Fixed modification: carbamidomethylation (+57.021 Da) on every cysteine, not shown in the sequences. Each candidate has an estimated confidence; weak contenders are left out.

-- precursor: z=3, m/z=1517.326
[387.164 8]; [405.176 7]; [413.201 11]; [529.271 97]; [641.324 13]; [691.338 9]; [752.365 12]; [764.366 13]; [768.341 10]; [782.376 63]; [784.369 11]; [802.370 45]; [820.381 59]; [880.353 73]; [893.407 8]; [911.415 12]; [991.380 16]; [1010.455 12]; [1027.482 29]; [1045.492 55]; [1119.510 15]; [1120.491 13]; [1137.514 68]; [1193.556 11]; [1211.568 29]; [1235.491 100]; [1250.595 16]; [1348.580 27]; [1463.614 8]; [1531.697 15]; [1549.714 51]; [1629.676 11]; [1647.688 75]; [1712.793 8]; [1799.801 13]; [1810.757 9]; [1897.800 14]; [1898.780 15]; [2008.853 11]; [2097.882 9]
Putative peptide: EFQTGKEPQPS[Phospho]PPAQETGYSTLAQSYPSDLPEEPSS[Phospho]PQER
Confidence: 0.60
Close rivals: EFQTGKEPQPS[Phospho]PPAQETGYSTLAQSYPSDLPEEPS[Phospho]SPQER (0.10)
Positional isomers that this scan does not fully resolve.
Measured neutral mass: 4548.956 Da
Fragment assignments (first sequence): y4 = 529.271, y7 = 880.353, y10 = 1235.491, y11 = 1348.580, y12 = 1463.614, y14 = 1647.688, y15 = 1810.757, y16 = 1897.800, b3 = 405.176, b6 = 691.338, b7 = 820.381, b9 = 1045.492, b20²⁺ = 1120.491, y7-H3PO4 = 782.376, y8-H3PO4 = 911.415, y8-H2O = 991.380, y10-H3PO4 = 1137.514, y11-H3PO4 = 1250.595, y14-H3PO4 = 1549.714, y14-H2O = 1629.676, y15-H3PO4 = 1712.793, y16-H3PO4 = 1799.801, b3-H2O = 387.164, b7-H2O = 802.370, b9-H2O = 1027.482, b11-H3PO4 = 1211.568, int. PSDL = 413.201

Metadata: Species in the dataset: Macaca mulatta and Rattus norvegicus. Experimental condition: material: dorsolateral prefrontal cortex; time: 15.5 years of age; age group: young; extract: heat-stable fraction, TiO2 phosphopeptide enrichment. The peptides come from proteins digested with trypsin. Mass spectrometer: Q Exactive.